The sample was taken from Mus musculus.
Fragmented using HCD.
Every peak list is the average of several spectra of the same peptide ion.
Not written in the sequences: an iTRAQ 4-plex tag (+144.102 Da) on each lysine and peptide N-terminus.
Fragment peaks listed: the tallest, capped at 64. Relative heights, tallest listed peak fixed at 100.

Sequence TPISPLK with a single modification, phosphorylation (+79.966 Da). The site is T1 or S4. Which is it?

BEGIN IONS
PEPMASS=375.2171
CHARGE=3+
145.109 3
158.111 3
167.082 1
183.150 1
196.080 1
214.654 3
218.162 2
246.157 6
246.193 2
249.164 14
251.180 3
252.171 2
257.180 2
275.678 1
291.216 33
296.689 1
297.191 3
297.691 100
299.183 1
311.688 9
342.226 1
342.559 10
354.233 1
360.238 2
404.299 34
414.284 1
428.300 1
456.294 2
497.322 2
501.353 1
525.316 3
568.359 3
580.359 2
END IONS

Fits S4, not T1: b(1) at 246.157 and b(3) at 456.294. The modification is placed on S4, which gives TPIS[Phospho]PLK.

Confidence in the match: very strong
Annotation: 145.109 = cleaved tag; 218.162 = a(1); 246.157 = b(1); 251.180 = y(3)^2; 291.216 = y(1); 342.559 = p-98^3; 404.299 = y(2); 428.300 = a(3); 456.294 = b(3); 501.353 = y(3); 525.316 = b(4)-98